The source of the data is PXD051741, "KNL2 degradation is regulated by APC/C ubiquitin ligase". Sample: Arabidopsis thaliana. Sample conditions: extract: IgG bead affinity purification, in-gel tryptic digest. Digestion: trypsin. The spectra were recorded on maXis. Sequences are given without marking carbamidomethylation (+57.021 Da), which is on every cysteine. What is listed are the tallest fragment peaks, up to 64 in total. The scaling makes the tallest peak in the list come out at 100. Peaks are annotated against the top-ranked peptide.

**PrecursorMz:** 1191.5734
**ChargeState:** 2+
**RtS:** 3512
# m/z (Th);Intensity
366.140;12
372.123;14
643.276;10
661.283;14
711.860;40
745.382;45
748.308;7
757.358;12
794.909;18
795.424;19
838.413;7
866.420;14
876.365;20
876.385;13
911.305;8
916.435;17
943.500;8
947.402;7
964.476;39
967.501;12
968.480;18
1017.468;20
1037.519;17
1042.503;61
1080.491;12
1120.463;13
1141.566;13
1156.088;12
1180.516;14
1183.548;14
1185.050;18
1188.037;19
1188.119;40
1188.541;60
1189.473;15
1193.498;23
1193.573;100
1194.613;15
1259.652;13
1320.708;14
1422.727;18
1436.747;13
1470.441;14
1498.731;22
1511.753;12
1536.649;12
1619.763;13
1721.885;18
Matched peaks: 1320.708 (y13) | 748.308 (b8) | 876.365 (b10 +GA) | 947.402 (b11 +A) | 745.382 (y15-NH3++)
Candidates:
* SNSEGSVSGAADGALIQGFESSLAK, 0.60
Observed mass: 2381.132 Da